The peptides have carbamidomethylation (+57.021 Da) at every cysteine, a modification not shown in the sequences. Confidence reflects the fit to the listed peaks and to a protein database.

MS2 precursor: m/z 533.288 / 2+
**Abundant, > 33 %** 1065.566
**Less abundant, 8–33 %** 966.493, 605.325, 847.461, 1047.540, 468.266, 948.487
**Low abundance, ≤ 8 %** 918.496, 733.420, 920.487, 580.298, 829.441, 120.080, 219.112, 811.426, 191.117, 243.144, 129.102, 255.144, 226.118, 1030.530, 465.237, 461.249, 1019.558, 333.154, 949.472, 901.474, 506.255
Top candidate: FANKHGRHV
P(correct): 0.99
Not ruled out: none
Modified residues: none | Bond coverage: 7 of 8 | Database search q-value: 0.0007 | From protein: Myomegalin (PDE4DIP, Q5VU43)
Annotated peaks: 1065.566 (precursor), 605.325 (y5), 847.461 (y7), 468.266 (y4), 948.487 (b8), 918.496 (y8), 733.420 (y6), 920.487 (a8), 580.298 (b5-H2O), 120.080 (imm(F)), 219.112 (b2), 811.426 (b7), 191.117 (a2), 255.144 (y2), 461.249 (b4), 333.154 (b3), 901.474 (y8-NH3)

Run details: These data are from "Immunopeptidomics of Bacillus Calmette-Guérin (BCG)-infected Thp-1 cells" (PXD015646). Sample details: organism: Homo sapiens infected with Mycobacterium bovis BCG; strain: THP-1; material: macrophage-like cells (PMA-differentiated); treatment: infection with BCG-GFP; extract: HLA class I-bound peptides (W6/32 immunoprecipitation); fraction: pooled even HPLC fractions. Measurement was carried out with no protease digestion. Instrument = Orbitrap Fusion Lumos.